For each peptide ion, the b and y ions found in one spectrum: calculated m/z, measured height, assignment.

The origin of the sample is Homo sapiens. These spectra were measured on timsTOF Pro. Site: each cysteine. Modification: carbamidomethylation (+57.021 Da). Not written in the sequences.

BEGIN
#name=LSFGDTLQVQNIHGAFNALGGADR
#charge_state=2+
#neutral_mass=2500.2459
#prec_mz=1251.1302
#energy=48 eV
#m/z	Intensity	annotation
475.226	489	y5
588.310	419	y6
621.288	426	b6
734.372	999	b7
773.390	468	y8
862.430	475	b8
920.458	622	y9
961.499	510	b9
991.496	559	y10
1048.517	356	y11
1089.557	705	b10
1185.576	335	y12
1298.660	454	y13
1316.684	363	b12
1412.703	335	y14
END

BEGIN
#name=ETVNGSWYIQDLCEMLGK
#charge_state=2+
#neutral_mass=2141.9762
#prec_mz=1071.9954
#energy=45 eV
#m/z	Intensity	annotation
204.134	999	y2
317.218	780	y3
448.259	372	y4
577.301	518	y5
737.332	700	y6
850.416	547	y7
965.443	751	y8
1050.489	627	b9
1093.502	824	y9
1206.586	379	y10
1369.649	489	y11
END

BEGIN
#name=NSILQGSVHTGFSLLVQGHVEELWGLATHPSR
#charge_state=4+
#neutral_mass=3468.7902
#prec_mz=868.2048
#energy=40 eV
#m/z	Intensity	annotation
315.166	424	b3
334.677	966	y6(2+)
359.204	589	y3
419.730	339	y8(2+)
428.250	320	b4
496.263	523	y4
556.309	335	b5
597.310	999	y5
613.330	302	b6
621.317	410	b12(2+)
664.833	490	b13(2+)
668.347	608	y6
721.375	330	b14(2+)
781.432	297	y7
799.431	306	b8
838.453	608	y8
844.929	919	y15(2+)
891.481	735	b17(2+)
958.492	551	y17(2+)
1015.034	721	y18(2+)
1024.532	368	y9
1037.537	405	b10
1071.576	316	y19(2+)
1094.559	203	b11
1137.616	236	y10
1167.098	618	b22(2+)
1217.137	292	y22(2+)
1266.659	288	y11
1267.661	391	y23(2+)
1328.659	316	b13
1336.191	490	y24(2+)
1385.725	189	y25(2+)
1395.702	504	y12
1437.251	198	b27(2+)
END

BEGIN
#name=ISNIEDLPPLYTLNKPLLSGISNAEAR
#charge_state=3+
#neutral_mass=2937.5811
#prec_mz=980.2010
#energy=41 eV
#m/z	Intensity	annotation
315.166	534	b3
428.250	558	b4
509.270	244	y10(2+)
647.311	267	y6
672.320	441	b6
785.404	383	b7
817.416	378	y8
842.473	999	y16(2+)
904.448	221	y9
961.535	801	b17(2+)
980.547	354	y18(2+)
1029.073	395	y19(2+)
1077.599	569	y20(2+)
1134.141	482	y21(2+)
1190.162	378	b22(2+)
1191.655	314	y22(2+)
1227.669	372	y12
1256.176	691	y23(2+)
1312.718	459	y24(2+)
1369.740	651	y25(2+)
END

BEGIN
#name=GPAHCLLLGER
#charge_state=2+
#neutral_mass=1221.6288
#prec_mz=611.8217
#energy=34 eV
#m/z	Intensity	annotation
361.183	420	y3
363.178	512	b4
474.267	571	y4
523.208	507	b5
587.351	260	y5
636.292	204	b6
700.435	999	y6
749.376	248	b7
860.466	903	y7
862.460	571	b8
919.482	380	b9
997.525	559	y8
1048.524	168	b10
1068.562	344	y9
END

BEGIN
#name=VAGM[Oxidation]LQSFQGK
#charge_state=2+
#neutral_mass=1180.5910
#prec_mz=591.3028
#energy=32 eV
#m/z	Intensity	annotation
332.193	609	y3
479.261	581	y4
566.293	630	y5
694.352	999	y6
703.344	465	b7
807.436	588	y7
954.471	486	y8
1011.493	876	y9
1082.530	520	y10
END

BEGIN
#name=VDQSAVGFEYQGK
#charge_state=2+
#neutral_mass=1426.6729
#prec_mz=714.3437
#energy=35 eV
#m/z	Intensity	annotation
332.193	353	y3
343.161	968	b3
501.230	466	b5
600.299	579	b6
624.299	266	y5
771.367	415	y6
828.389	753	y7
927.457	348	y8
998.494	369	y9
1085.526	999	y10
1213.585	200	y11
END

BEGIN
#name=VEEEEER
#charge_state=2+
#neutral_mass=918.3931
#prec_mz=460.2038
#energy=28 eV
#m/z	Intensity	annotation
304.162	999	y2
433.204	506	y3
562.247	736	y4
691.289	583	y5
820.332	749	y6
END

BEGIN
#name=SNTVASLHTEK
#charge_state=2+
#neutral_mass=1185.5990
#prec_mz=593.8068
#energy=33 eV
#m/z	Intensity	annotation
202.082	754	b2
303.130	999	b3
377.203	568	y3
514.262	581	y4
627.346	745	y5
714.378	500	y6
785.415	826	y7
810.410	263	b8
884.484	318	y8
911.458	277	b9
985.531	640	y9
1040.501	218	b10
END

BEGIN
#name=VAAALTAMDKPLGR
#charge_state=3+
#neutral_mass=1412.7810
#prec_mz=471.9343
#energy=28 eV
#m/z	Intensity	annotation
242.150	421	b3
313.187	416	b4
408.723	745	y7(2+)
442.277	347	y4
444.242	486	y8(2+)
494.766	541	y9(2+)
551.308	393	y10(2+)
570.372	999	y5
586.826	402	y11(2+)
622.345	902	y12(2+)
657.864	555	y13(2+)
685.399	703	y6
729.396	333	b8
816.440	532	y7
887.477	365	y8
972.518	328	b10
988.524	902	y9
1101.609	324	y10
1172.646	213	y11
END

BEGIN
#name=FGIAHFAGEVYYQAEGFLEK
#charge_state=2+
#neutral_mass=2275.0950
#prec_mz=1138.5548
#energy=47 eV
#m/z	Intensity	annotation
276.155	115	y2
526.277	624	b5
593.329	845	y5
673.346	788	b6
744.383	192	b7
801.404	663	b8
930.447	999	b9
1029.515	701	b10
1192.579	509	b11
1247.594	557	y10
1683.780	403	b15
END

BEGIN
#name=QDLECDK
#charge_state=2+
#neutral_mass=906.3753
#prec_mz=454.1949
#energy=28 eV
#m/z	Intensity	annotation
422.170	427	y3
551.213	520	y4
646.250	319	b5
664.297	999	y5
779.324	536	y6
END

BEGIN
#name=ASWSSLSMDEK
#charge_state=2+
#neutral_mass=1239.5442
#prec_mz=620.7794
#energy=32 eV
#m/z	Intensity	annotation
276.155	56	y2
345.156	93	b3
391.182	126	y3
432.188	168	b4
519.220	55	b5
522.223	253	y4
609.255	425	y5
632.304	34	b6
719.336	40	b7
722.339	328	y6
809.371	596	y7
896.403	999	y8
1082.482	241	y9
1169.514	54	y10
END

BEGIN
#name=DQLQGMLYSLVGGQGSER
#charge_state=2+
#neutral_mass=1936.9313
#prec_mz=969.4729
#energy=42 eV
#m/z	Intensity	annotation
357.177	270	b3
391.194	307	y3
448.215	335	y4
485.235	390	b4
542.257	175	b5
576.274	71	y5
633.295	280	y6
673.297	310	b6
690.317	999	y7
786.381	449	b7
789.385	384	y8
902.469	621	y9
949.445	181	b8
989.501	295	y10
1036.477	200	b9
1152.564	507	y11
1248.629	40	b11
1265.648	304	y12
1453.710	249	y14
1581.769	28	y15
END